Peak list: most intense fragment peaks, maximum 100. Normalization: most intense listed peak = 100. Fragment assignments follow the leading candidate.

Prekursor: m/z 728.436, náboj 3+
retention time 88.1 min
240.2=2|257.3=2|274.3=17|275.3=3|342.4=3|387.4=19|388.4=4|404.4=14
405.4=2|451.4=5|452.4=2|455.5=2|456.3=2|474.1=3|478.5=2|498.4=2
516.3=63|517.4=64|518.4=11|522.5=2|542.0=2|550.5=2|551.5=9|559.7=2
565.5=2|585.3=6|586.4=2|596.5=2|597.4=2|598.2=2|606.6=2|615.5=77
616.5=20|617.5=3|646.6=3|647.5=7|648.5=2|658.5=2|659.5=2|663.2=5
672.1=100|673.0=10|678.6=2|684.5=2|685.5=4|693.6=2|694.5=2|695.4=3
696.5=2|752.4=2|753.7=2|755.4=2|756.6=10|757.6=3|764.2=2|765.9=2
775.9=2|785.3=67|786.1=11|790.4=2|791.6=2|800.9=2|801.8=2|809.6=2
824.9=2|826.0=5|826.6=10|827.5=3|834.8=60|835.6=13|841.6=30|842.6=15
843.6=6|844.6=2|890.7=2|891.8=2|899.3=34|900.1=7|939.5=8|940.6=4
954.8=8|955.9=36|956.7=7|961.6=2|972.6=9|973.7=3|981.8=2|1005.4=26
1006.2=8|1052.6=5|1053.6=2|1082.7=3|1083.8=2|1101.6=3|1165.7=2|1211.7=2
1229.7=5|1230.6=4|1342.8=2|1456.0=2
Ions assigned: 274.3 is y2; 387.4 is y3; 516.3 is y4; 615.5 is y5; 841.6 is y7; 954.8 is y8; 1082.7 is y9; 404.4 is b1; 517.4 is b2; 685.5 is b4; 756.6 is b5; 843.6 is b6; 972.6 is b7; 1101.6 is b8; 551.5 is b8^2; 1229.7 is b9; 1342.8 is b10; 672.1 is b10^2; 785.3 is b12^2; 834.8 is b13^2; 899.3 is b14^2; 955.9 is b15^2; 1005.4 is b16^2; 596.5 is b3-H2O; 388.4 is y3 iso1; 405.4 is b1 iso1; 518.4 is b2 iso1; 616.5 is y5 iso1; 757.6 is b5 iso1; 842.6 is y7 iso1; 844.6 is b6 iso1; 973.7 is b7 iso1; 1083.8 is y9 iso1; 1230.6 is b9 iso1
Possible identities: {"[+304.2054]-VIPAASEEQLLLVELVR": "99%"}
Elemental formula: C92[13C]7H171N24[15N]O29
Calculated mass: 2182.2880 Da
Share of listed intensity explained: 78%
Cleavages seen: 14 of 16
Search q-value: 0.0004
Neutral mass: 2182.286 Da
Residues whose order the peaks leave open: P3-A4

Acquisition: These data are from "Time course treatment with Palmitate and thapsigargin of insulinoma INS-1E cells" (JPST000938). Organism of origin: Rattus rattus. Sample details: material: INS-1E insulinoma cells; strain: INS-1E. The digestion used trypsin. Spectra from LTQ Orbitrap Velos, fragmentation method CID. Expect fragment mass errors of up to 0.5 m/z.